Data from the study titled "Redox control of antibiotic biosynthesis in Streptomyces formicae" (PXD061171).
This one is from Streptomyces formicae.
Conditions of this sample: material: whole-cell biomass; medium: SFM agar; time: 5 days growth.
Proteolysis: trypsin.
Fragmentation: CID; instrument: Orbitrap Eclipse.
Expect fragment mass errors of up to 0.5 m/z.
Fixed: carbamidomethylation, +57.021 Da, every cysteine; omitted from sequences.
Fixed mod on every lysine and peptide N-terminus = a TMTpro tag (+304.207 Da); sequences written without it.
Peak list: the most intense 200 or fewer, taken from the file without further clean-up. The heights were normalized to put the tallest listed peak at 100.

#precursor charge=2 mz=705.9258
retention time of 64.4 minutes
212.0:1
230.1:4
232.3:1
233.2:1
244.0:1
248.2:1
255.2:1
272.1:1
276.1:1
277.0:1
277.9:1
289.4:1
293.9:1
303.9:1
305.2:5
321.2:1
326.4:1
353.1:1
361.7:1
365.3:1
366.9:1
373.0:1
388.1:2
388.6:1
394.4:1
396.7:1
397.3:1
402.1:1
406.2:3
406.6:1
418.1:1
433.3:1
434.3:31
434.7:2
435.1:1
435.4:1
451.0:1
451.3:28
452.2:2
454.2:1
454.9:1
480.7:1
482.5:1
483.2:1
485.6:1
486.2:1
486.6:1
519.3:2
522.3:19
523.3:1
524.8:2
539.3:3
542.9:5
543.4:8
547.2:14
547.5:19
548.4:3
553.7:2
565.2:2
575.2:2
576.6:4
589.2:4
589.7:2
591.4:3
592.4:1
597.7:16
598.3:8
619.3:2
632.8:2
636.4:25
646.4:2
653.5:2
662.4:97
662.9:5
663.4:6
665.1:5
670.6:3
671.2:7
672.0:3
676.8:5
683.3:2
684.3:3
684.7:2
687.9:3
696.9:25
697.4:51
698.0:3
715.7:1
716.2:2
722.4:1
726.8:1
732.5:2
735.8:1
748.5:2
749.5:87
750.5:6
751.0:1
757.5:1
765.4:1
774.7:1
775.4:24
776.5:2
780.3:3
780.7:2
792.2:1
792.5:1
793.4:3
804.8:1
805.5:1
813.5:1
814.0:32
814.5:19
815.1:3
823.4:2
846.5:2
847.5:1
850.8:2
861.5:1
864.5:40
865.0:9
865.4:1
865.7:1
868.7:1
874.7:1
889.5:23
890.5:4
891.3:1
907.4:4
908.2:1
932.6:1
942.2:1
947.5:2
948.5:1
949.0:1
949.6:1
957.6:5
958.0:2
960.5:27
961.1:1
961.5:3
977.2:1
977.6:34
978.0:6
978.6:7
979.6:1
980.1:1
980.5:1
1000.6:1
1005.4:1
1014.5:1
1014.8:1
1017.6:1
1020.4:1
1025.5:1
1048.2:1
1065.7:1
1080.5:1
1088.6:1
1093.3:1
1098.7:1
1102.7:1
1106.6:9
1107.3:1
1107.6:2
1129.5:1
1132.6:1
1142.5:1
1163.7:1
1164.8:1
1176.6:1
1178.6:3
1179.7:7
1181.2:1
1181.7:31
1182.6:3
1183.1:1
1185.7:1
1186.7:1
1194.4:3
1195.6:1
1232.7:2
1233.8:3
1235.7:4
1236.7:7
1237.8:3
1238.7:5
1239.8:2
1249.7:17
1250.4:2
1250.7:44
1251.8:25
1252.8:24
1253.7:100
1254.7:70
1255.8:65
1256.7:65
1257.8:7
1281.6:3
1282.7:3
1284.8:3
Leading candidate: ELDLNAK (confidence 99%)
Formula: C50[13C]14H109N11[15N]4O19 | Mass error: -0.3 ppm | Explained intensity: 36% | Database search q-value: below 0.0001 | Protein: 4-aminobutyrate aminotransferase (KY5_5831c, A0A291QGL1) | Position in protein: 337-343 | Taxon: Streptomyces formicae | Precursor neutral mass: 1409.837 Da | Residues whose order the peaks leave open: none
Labelled peaks: 406.2 is a1, 434.3 is b1, 451.3 is y1, 452.2 is y1+i, 522.3 is y2, 523.3 is y2+i, 547.5 is b2, 548.4 is b2+i, 636.4 is y3, 662.4 is b3, 696.9 is precursor-18^2, 732.5 is y4-17, 749.5 is y4, 750.5 is y4+i, 775.4 is b4, 776.5 is b4+i, 846.5 is y5-18, 847.5 is y5-18+i, 864.5 is y5, 889.5 is b5, 890.5 is b5+i, 960.5 is b6, 977.6 is y6